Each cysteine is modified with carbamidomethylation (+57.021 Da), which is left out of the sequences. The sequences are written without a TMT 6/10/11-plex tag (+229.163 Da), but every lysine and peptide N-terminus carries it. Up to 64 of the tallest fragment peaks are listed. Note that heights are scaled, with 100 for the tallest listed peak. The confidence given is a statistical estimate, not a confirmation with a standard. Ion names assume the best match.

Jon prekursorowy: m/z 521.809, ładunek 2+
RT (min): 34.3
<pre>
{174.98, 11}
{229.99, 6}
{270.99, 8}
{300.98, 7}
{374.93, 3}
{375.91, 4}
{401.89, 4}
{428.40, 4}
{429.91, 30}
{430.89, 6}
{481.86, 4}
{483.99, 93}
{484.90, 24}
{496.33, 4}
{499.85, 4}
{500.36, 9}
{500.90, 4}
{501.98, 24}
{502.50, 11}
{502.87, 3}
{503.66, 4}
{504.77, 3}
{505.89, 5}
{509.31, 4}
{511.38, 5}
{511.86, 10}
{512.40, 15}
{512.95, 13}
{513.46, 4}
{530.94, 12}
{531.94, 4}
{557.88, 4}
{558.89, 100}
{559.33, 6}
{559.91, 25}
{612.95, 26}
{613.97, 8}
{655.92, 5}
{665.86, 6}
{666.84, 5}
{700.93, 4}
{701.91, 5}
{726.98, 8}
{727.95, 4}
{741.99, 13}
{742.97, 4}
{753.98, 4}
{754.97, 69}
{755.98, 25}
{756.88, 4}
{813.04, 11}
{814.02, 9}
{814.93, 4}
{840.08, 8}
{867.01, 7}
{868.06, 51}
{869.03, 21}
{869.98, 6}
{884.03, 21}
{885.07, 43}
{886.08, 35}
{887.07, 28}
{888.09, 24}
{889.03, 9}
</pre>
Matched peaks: y1+ 174.98 | y4+ 483.99 | y5+ 612.95 | y6+ 741.99 | b1+ 300.98 | b2+ 429.91 | b3+ 558.89 | b4+ 655.92 | b5+ 754.97 | b6+ 868.06 | a2+ 401.89 | a3+ 530.94 | precursor-H2O++ 512.40 | b2+ isotope 430.89 | y4+ isotope 484.90 | y5+ isotope 613.97 | y6+ isotope 742.97 | b5+ isotope 755.98 | b6+ isotope 869.03
Match: AEEPVLR 95%
Modifications: only the fixed ones
Molecular formula: C43[13C]4H80N11[15N]O14
Theoretical neutral mass: 1041.6021 Da
Matched intensity: 56%
Backbone bonds with an ion: 6 of 6
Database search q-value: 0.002
Organism: Homo sapiens
Stretches of unproven order: none

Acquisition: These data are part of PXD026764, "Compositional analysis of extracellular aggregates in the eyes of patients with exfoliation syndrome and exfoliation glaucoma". The sample was obtained from Homo sapiens. The sample: material: lens capsule; fraction: 17% acetonitrile elution step. The peptides come from proteins digested with trypsin. Spectra were recorded on Orbitrap Fusion using CID fragmentation. Fragment m/z values are accurate only to about 0.5.